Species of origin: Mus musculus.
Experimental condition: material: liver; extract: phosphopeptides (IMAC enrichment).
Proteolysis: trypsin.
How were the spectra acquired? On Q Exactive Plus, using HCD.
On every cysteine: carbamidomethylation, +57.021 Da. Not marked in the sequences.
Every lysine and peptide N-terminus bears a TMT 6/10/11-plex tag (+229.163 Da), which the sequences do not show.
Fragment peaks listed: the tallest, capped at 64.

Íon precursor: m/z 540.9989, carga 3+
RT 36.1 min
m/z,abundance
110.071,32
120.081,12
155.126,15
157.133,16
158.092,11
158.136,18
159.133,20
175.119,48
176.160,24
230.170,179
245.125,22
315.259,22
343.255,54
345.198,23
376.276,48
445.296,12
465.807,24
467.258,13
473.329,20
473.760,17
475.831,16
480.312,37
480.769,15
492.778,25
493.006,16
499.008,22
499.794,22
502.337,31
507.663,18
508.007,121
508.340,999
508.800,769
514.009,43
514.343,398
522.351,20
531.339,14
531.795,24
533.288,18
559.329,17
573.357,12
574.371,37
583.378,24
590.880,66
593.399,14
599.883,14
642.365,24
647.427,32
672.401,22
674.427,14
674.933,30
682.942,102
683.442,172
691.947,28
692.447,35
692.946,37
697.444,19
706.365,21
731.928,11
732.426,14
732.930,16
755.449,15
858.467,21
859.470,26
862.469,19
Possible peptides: {"LHLKQS[Phospho]K": "99%"}
Mods: phosphorylation on S6; Chemical formula: C62[13C]12H129N15[15N]3O19P; Calculated mass: 1619.9733 Da; Mass error: +1.0 ppm; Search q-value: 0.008; Protein's organism: Mus musculus; Measured neutral mass: 1619.975 Da; Order not shown by the fragments: Q5-S6
Peak annotations:
110.071	H immonium
230.170	tag ion
315.259	a1
343.255	b1
376.276	y1
445.296	y2-H3PO4
465.807	y4-H3PO4 2+
475.831	b4 2+
480.312	b2
508.340	prec-H3PO4 3+
522.351	y5-H3PO4 2+
573.357	y3-H3PO4
574.371	b6-H3PO4 2+
590.880	y6-H3PO4 2+
593.399	b3